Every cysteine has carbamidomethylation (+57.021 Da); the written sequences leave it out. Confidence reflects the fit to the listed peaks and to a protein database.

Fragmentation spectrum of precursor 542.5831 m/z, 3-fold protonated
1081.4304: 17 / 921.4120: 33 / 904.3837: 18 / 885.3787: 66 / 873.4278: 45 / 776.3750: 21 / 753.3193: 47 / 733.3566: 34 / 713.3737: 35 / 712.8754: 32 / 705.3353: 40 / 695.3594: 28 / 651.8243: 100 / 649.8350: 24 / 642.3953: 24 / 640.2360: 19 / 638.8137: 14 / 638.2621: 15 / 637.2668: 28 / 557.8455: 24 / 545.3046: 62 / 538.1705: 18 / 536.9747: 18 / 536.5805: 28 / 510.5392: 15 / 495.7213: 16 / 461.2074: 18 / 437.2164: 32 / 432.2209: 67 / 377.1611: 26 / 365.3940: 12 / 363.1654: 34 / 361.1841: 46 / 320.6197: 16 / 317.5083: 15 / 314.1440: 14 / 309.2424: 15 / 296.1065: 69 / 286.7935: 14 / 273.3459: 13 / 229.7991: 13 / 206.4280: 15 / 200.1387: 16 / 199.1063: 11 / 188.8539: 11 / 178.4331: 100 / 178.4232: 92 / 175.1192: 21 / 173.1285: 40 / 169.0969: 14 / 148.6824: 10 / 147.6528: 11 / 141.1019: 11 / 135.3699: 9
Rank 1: CYCRIPACIAGER
Confidence: 99%
Other candidates: none
Modifications: only the fixed ones
Calculated mass: 1624.7272 Da
Error: +0.1 ppm
Termini: one end was not made by the enzyme
Residues whose order the peaks leave open: C3-R4, G11-E12
Annotated peaks:
y1 +R 175.1192
y3 +GE 361.1841
y4 +A 432.2209
y5 +I 545.3046
y6 +C 705.3353
y7 +A 776.3750
y8 +P 873.4278
y8(2+) 437.2164
y11(2+) +CRI 651.8243
y12(2+) +Y 733.3566
b4 640.2360
b4(2+) 320.6197
b5 +I 753.3193
b5(2+) 377.1611
b7 +PA 921.4120
b7(2+) 461.2074
b8 +C 1081.4304
b7-NH3 904.3837
a2 296.1065
precursor-H2O(3+) 536.5805
int. PA-CO 141.1019
int. PA 169.0969

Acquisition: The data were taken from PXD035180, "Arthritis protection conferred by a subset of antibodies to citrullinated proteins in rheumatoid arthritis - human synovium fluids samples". The sample derives from Homo sapiens. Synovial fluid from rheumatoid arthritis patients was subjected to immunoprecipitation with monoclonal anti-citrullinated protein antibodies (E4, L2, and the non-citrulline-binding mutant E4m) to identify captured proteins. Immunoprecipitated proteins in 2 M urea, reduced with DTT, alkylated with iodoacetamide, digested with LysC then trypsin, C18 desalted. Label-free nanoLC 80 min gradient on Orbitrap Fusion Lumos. Experimental condition: material: synovial fluid, immunoprecipitated; clinical group: rheumatoid arthritis. Proteins were digested with trypsin. Run on Orbitrap Fusion Lumos, fragmented with HCD.